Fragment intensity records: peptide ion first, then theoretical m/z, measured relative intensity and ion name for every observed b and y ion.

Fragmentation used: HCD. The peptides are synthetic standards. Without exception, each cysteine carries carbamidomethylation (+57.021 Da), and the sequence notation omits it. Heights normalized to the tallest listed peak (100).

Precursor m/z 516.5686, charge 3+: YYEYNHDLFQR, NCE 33
175.119	36	y1
225.627	1	y3^2+
303.178	21	y2
327.134	21	b2
408.212	75	y6^2+
450.246	45	y3
456.177	8	b3
465.233	54	y7^2+
546.765	66	y8^2+
563.330	78	y4
611.286	94	y9^2+
678.357	100	y5
692.818	98	y10^2+
815.416	58	y6
929.459	38	y7
1092.522	20	y8
1221.565	3	y9

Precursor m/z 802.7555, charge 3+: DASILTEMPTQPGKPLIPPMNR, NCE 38
175.119	22	y1
187.071	22	b2
274.103	33	b3
387.187	6	b4
517.255	10	y4
614.308	100	y5
727.392	8	y6
773.432	9	y14^2+
937.529	75	y8
1065.624	8	y9
1122.645	8	y10
1219.698	53	y11
1545.857	11	y14

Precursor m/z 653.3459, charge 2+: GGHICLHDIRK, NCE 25
147.113	47	y1
252.109	46	b3
303.214	12	y2
365.193	42	b4
416.298	100	y3
525.224	11	b5
531.325	10	y4
580.293	39	b10^2+
596.324	42	y9^2+
638.308	14	b6
668.384	20	y5
775.367	16	b7
781.468	11	y6
890.394	80	b8
941.499	90	y7
1054.583	20	y8

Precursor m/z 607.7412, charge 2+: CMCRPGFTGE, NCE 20
148.060	16	y1
205.082	21	y2
292.078	33	b2
306.130	40	y3
452.109	12	b3
453.198	10	y4
455.180	19	b7^2+
505.704	82	b8^2+
763.373	28	y7
909.353	51	b7
923.404	100	y8
1010.401	17	b8

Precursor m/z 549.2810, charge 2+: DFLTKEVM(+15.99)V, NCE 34
118.086	17	y1
263.103	100	b2
265.122	32	y2
303.168	1	b5^2+
311.167	1	y5^2+
364.190	11	y3
367.690	1	b6^2+
417.224	1	b7^2+
418.233	2	y7^2+
477.234	8	b4
490.742	1	b8^2+
493.233	2	y4
621.328	16	y5
722.375	43	y6
734.372	13	b6
833.440	13	b7
835.459	31	y7
980.476	3	b8

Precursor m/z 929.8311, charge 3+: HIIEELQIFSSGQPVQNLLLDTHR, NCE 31
175.119	21	y1
251.150	36	b2
312.178	6	y2
364.234	12	b3
368.205	7	b6^2+
413.226	34	y3
432.235	14	b7^2+
488.777	21	b8^2+
493.277	10	b4
528.253	30	y4
555.307	7	y9^2+
562.311	12	b9^2+
604.841	4	y10^2+
605.827	9	b10^2+
622.320	23	b5
641.337	38	y5
653.367	65	y11^2+
717.397	6	y12^2+
735.404	32	b6
745.907	4	y13^2+
754.421	38	y6
789.423	5	y14^2+
790.409	5	b14^2+
863.462	78	b7
867.505	18	y7
906.474	14	y16^2+
963.016	3	y17^2+
976.546	63	b8
981.548	34	y8
1027.045	4	y18^2+
1109.606	40	y9
1123.615	28	b9
1208.675	10	y10
1210.647	9	b10
1212.630	6	y21^2+
1269.172	14	y22^2+
1305.727	100	y11
1354.700	9	b12
1433.786	4	y12
1482.759	24	b13
1490.807	12	y13
1577.839	7	y14
1664.871	9	y15

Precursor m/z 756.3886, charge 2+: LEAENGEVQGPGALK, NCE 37
147.113	20	y1
243.134	100	b2
260.197	20	y2
314.171	29	b3
485.308	44	y5
542.330	90	y6
670.388	32	y7
769.457	29	y8
898.499	14	y9
955.521	29	y10
1069.564	17	y11
1198.606	9	y12
1269.643	11	y13

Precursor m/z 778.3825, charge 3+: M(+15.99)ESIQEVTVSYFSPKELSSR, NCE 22
277.085	38	b2
364.117	11	b3
477.201	11	b4
605.260	8	b5
650.830	16	y11^2+
700.364	4	y12^2+
750.888	40	y13^2+
800.422	33	y14^2+
864.944	51	y15^2+
928.973	100	y16^2+
985.515	45	y17^2+
1029.031	95	y18^2+
1093.552	15	y19^2+

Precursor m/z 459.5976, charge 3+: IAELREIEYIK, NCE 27
147.113	5	y1
185.128	5	b2
260.197	2	y2
292.182	1	b5^2+
314.171	1	b3
356.703	1	b6^2+
423.260	2	y3
475.769	1	y7^2+
477.766	1	b8^2+
532.311	10	y8^2+
552.303	1	y4
559.298	1	b9^2+
596.832	38	y9^2+
632.351	100	y10^2+
665.387	1	y5
712.399	1	b6
794.429	1	y6
825.483	1	b7
954.525	1	b8
1117.589	3	b9

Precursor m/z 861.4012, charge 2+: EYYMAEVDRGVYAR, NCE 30
175.119	100	y1
246.156	12	y2
293.113	75	b2
409.219	15	y3
456.177	44	b3
468.257	42	y8^2+
532.778	10	y9^2+
565.309	45	y5
568.296	12	y10^2+
633.817	13	y11^2+
658.254	13	b5
715.348	24	y12^2+
721.410	55	y6
796.880	53	y13^2+
1001.392	11	b8
1157.493	17	b9
1313.583	9	b11
1476.646	10	b12
1547.683	31	b13

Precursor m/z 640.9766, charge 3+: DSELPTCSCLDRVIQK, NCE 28
147.113	15	y1
203.066	7	b2
244.166	1	y4^2+
275.171	3	y2
332.109	22	b3
445.193	4	b4
639.818	2	y10^2+
643.425	1	y5
738.869	100	y12^2+
795.411	17	y13^2+
859.932	7	y14^2+

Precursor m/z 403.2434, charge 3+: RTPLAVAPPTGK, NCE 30
147.113	7	y1
178.108	1	b3^2+
204.134	7	y2
234.650	1	b4^2+
250.147	22	y5^2+
258.156	12	b2
270.169	3	b5^2+
285.666	1	y6^2+
305.182	8	y3
319.703	1	b6^2+
355.209	1	b3
402.235	35	y4
403.748	1	b8^2+
468.293	32	b4
499.287	97	y5
539.330	100	b5
570.325	25	y6
638.398	36	b6
669.393	6	y7
709.436	7	b7
740.430	3	y8